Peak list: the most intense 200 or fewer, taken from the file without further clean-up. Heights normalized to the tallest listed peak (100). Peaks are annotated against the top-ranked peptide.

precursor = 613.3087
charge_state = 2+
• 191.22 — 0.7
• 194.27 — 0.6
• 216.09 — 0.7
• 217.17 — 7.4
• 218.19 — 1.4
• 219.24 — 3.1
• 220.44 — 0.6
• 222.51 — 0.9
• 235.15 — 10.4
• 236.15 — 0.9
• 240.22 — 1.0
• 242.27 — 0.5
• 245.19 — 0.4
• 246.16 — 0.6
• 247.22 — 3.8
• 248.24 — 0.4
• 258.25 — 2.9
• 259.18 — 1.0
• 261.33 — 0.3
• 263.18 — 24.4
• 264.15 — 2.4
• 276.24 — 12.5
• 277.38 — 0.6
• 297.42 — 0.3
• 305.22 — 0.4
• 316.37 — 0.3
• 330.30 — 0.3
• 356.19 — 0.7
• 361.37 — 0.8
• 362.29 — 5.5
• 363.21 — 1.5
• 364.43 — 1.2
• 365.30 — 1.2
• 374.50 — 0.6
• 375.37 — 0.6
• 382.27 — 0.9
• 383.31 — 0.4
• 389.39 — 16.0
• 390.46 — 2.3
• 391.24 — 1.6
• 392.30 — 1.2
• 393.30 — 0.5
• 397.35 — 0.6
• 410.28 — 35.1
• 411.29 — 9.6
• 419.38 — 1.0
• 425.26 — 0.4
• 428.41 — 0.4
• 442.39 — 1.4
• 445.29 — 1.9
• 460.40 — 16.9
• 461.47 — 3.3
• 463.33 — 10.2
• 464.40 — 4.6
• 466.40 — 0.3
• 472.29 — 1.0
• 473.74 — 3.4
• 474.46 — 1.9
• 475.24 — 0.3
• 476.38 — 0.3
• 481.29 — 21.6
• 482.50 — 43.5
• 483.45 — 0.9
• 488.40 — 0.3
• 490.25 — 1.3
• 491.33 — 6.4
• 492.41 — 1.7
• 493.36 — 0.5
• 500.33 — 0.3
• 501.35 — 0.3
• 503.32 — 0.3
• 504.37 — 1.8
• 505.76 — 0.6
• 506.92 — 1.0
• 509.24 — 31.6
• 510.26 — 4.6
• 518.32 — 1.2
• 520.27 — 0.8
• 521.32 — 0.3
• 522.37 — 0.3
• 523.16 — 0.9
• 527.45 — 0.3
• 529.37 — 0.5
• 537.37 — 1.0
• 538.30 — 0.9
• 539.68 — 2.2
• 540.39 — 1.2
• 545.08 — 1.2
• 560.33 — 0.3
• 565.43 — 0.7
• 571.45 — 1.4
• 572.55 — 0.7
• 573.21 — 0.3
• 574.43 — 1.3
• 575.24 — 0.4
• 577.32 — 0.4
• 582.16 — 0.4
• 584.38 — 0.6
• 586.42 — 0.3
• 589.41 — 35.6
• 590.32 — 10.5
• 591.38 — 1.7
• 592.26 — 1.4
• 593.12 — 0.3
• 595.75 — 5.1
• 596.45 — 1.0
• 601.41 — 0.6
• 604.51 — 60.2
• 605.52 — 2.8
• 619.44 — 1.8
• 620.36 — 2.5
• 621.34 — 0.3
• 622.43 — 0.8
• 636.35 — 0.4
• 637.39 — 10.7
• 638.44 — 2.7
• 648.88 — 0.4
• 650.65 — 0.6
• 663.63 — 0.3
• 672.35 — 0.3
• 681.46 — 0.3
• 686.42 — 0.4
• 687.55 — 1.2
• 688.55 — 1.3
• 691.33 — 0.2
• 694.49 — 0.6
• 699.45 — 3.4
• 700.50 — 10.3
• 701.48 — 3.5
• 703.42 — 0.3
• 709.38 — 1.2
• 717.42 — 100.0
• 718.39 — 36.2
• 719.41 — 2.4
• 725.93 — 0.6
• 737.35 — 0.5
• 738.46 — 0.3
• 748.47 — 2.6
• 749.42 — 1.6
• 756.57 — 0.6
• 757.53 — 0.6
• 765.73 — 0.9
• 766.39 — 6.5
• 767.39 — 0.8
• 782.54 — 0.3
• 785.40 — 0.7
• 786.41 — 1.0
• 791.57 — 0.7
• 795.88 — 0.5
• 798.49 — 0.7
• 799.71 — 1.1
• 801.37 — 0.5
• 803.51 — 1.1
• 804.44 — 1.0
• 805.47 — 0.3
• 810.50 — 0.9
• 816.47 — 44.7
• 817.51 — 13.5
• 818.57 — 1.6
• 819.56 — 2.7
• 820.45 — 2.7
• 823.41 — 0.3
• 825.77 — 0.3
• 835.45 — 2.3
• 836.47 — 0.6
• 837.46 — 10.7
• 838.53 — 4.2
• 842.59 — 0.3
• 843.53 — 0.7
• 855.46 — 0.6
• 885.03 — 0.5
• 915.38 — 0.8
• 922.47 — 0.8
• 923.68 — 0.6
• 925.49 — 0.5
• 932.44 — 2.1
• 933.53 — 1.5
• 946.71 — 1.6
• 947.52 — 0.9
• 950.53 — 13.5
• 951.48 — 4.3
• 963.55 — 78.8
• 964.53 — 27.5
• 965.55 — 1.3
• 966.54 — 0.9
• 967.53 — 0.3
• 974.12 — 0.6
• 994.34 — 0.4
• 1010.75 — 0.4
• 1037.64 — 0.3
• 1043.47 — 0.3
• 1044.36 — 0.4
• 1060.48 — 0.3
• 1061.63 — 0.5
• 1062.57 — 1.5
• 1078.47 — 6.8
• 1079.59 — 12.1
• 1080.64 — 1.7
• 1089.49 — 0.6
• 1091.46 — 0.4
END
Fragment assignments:
mz,ion
276.24,y2 +EK
389.39,y3 +I
460.40,y4 +A
589.41,y5 +E
717.42,y6 +Q
816.47,y7 +V
963.55,y8 +F
482.50,y8²⁺
263.18,b2 +FD
410.28,b3 +F
509.24,b4 +V
637.39,b5 +Q
766.39,b6 +E
837.46,b7 +A
950.53,b8 +I
1079.59,b9 +E
258.25,y2-H2O
699.45,y6-H2O
700.50,y6-NH3
491.33,b4-H2O
620.36,b5-NH3
748.47,b6-H2O
819.56,b7-H2O
932.44,b8-H2O
235.15,a2
481.29,a4
604.51,parent-H2O²⁺
390.46,y3 13C
411.29,b3 13C
461.47,y4 13C
492.41,b4-H2O 13C
510.26,b4 13C
590.32,y5 13C
621.34,b5-NH3 13C
638.44,b5 13C
701.48,y6-NH3 13C
718.39,y6 13C
749.42,b6-H2O 13C
767.39,b6 13C
817.51,y7 13C
838.53,b7 13C
933.53,b8-H2O 13C
951.48,b8 13C
964.53,y8 13C
1080.64,b9 13C
Matches:
  FDFVQEAIEK (prob. 0.99)
Mods: none
Formula: C57H84N12O18
Mass error: +0.2 ppm
Bonds covered: 8 of 9

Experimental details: Organisms in this study: Bathymodiolus thermophilus and Bathymodiolus azoricus. Enzyme used for proteolysis: trypsin. Fragments were measured at unit resolution, so match them within 0.5 m/z.